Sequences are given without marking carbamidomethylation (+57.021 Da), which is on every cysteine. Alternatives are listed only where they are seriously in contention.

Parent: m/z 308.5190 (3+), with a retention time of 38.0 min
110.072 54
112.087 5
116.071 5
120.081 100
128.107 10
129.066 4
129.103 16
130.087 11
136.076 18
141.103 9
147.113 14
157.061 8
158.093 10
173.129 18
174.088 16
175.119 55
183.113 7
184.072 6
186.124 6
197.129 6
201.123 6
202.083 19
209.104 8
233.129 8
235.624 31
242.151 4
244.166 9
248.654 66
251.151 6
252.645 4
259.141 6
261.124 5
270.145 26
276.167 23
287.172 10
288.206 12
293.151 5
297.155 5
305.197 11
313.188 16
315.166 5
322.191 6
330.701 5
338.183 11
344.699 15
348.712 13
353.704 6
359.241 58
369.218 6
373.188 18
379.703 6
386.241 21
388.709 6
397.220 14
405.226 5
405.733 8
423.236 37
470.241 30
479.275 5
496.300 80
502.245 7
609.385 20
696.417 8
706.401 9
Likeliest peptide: INSLHALR
Posterior probability: 99%
Other contenders: n/a
PTMs: none
Chemical formula: C40H70N14O11
Calculated mass: 922.5348 Da
Intensity explained: 51%
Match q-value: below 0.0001
Protein: Renin receptor (101742360, A0A8R2DM78)
Organism: Bombyx mori
Observed mass: 922.535 Da
Order not shown by the fragments: none
Assigned peaks: y4 = 496.30 | y4++ = 248.65 | y3 = 359.24 | y1 = 175.12 | immonium H = 110.07 | y5 = 609.39 | int NS = 202.08 | int SL-CO = 173.13 | int NS-CO = 174.09 | y7-NH3++ = 397.22 | y6++ = 348.71 | y2 = 288.21 | int SLH = 338.18 | y5++ = 305.20 | a3 = 287.17 | y1-NH3 = 158.09 | int HA = 209.10 | y6 = 696.42 | y7++ = 405.73 | int SL-H2O = 183.11 | int SL = 201.12 | int NS-H2O = 184.07 | int LHA = 322.19 | int LH = 251.15 | y4-NH3 = 479.28 | b3-H2O = 297.16 | immonium R-NH3 = 112.09 | b3 = 315.17

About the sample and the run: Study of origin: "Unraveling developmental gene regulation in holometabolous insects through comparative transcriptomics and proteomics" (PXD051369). Sample organism: Bombyx mori. Sample conditions: material: whole animal; time: pupa, day 3 post-pupation; stage: pupa. Enzyme: trypsin. Measured on Orbitrap Exploris 480 (HCD).